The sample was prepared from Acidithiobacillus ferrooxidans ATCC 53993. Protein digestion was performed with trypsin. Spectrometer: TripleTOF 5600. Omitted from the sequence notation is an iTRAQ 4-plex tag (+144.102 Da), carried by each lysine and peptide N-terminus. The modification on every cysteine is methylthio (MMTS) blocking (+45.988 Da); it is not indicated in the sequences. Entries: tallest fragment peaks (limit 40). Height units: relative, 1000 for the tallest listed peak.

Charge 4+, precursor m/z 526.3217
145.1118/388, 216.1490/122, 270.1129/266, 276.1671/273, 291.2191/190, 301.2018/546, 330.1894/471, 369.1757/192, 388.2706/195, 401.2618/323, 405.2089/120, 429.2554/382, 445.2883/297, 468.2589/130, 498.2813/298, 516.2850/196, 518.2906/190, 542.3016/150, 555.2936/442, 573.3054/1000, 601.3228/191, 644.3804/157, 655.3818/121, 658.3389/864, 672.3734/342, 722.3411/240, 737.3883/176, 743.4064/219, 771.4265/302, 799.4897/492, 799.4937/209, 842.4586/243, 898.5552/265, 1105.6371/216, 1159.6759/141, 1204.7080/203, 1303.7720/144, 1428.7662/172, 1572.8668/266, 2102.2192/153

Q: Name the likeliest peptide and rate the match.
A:
- IKPGDVVVIRYEGPK	99%

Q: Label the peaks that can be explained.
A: 291.2191 (y1); 369.1757 (internal PGDV); 388.2706 (y2); 445.2883 (y3); 542.3016 (internal KPGD); 737.3883 (y5); 799.4897 (b5); 898.5552 (b6); 1105.6371 (y8); 1204.7080 (y9); 1303.7720 (y10); 1572.8668 (y13)

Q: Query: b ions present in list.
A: b5 and b6.

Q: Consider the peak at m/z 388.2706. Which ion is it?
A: What appears at m/z 388.2706 is y2, namely the last 2 residues (PK), charge 1+.

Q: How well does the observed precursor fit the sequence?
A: The calculated m/z is 526.3229, so the error is -2.3 ppm.

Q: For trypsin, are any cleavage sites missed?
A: Number missed: 1, directly after R10.